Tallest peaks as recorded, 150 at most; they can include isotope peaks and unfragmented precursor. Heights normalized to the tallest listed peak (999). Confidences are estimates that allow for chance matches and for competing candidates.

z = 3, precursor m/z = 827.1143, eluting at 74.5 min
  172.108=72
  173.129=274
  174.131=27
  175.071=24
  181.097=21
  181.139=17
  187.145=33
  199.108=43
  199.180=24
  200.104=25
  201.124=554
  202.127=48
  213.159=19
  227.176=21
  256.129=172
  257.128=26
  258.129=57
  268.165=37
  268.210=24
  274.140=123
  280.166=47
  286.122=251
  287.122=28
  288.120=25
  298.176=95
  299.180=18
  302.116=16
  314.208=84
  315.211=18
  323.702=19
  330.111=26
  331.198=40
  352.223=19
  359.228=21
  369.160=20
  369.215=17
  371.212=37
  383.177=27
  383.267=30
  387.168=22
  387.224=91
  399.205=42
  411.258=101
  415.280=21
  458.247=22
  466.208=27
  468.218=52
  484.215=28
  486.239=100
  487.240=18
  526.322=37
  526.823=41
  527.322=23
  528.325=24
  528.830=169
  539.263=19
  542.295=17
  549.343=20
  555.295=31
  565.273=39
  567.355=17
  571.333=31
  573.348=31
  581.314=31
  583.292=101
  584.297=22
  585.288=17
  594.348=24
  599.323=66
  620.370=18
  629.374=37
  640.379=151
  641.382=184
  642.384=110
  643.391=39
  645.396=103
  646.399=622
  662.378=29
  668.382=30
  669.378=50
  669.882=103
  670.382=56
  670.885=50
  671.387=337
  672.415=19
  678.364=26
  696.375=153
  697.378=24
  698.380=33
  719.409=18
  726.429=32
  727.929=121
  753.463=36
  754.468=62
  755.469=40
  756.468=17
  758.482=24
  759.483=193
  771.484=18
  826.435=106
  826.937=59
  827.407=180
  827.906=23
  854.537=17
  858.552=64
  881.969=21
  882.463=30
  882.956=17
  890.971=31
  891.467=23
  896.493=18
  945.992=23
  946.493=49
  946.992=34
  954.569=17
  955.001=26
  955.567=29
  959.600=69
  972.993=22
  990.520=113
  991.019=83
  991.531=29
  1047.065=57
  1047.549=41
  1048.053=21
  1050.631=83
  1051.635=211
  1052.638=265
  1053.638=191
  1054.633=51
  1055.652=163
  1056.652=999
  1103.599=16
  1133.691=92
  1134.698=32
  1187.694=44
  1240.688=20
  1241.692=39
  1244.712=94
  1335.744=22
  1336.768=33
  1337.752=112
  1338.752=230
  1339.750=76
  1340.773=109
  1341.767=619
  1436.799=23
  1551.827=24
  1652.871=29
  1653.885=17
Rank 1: SSVLIAQQTDTSDPEK(+8.01)VVSAFLK(+8.01) 90%
Elemental formula: C96[13C]12H179N23[15N]4O38; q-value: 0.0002; Organism: Homo sapiens; Precursor neutral mass: 2478.321 Da; Order not shown by the fragments: S12-D13, P14-K16, S19-A20, L22-K23
Fragment matches: 256.129 (b3-H2O), 274.140 (b3), 990.520 (y18^2+), 1133.691 (y10), 387.224 (b4), 991.019 (y18^2+ isotope), 754.468 (y7-NH3), 1047.065 (y19^2+), 946.493 (y17-NH3^2+), 755.469 (y7-NH3 isotope), 946.992 (y17-NH3^2+ isotope), 1134.698 (y10 isotope), 573.348 (y5), 890.971 (y16^2+), 668.382 (y12^2+), 882.463 (y16-NH3^2+), 1652.871 (y15), 955.001 (y17^2+), 1551.827 (y14), 175.071 (b2), 268.210 (y2), 891.467 (y16^2+ isotope), 1436.799 (y13), 945.992 (y17-H2O^2+), 1335.744 (y12), 415.280 (y3), 881.969 (y16-H2O^2+), 359.228 (a4), 672.415 (y6), 771.484 (y7), 756.468 (y7-NH3 2nd isotope), 369.215 (b4-H2O), 1653.885 (y15 isotope), 567.355 (y10^2+), 1103.599 (y20^2+)

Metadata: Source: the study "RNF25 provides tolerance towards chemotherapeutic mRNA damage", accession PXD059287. Species: Homo sapiens. The study asks how cells tolerate RNA damage caused by the chemotherapeutic nucleoside analogue azacytidine, and identifies RNF25 as a resistance factor and GCN1/GCN2 as mediators of the integrated stress response. Triple-SILAC-labelled HAP1 cells of different genotypes (control AAVS, RNF25, GCN1 or GCN2 knockout) were treated with cytidine or azacytidine for 4 hours. Labels were pooled, and ubiquitylome (diGly) and phosphoproteome enrichments were analysed. Conditions of this sample: strain: HAP1; material: cells; dose: 5 µM; time: 4 hours; extract: diGly (ubiquitin remnant) peptide enrichment. Proteins were digested with trypsin. These are HCD spectra acquired on Q Exactive Plus.